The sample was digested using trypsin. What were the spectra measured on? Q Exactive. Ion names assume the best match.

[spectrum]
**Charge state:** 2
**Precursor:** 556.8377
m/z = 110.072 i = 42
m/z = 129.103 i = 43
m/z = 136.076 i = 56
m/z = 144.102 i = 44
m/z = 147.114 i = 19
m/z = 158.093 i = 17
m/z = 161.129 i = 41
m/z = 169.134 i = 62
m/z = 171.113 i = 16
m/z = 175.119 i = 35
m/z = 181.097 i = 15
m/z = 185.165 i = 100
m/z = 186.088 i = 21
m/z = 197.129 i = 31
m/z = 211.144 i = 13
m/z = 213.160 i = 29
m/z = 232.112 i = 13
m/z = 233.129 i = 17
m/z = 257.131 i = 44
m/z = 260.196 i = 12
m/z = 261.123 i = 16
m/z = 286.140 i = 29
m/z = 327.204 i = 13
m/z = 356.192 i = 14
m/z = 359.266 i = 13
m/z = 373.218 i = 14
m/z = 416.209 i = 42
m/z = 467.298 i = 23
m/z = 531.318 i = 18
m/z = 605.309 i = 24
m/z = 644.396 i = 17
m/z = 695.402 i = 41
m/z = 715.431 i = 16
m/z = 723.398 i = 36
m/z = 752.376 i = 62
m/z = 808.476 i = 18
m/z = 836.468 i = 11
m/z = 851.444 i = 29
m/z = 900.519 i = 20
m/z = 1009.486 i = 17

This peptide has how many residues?
Residue count: 11.

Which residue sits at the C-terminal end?
Lysine (K)

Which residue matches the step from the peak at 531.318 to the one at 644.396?
The spacing of 113.078 matches leucine or isoleucine (L/I), whose residue mass is 113.084.

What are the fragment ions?
a2 185.165; y1-H2O 129.103; internal LGD 286.140; b2 213.160; y9 900.519; y1 147.114; y5 531.318; y6 644.396; y7 715.431; internal VNAA 356.192; b3 327.204; y3 359.266

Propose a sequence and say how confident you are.
LVNAALGDLVK
Estimated probability: 0.99

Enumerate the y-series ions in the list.
y1, y3, y5, y6, y7 and y9.

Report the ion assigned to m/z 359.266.
m/z 359.266 represents y3, namely the last 3 residues (LVK), charge 1+.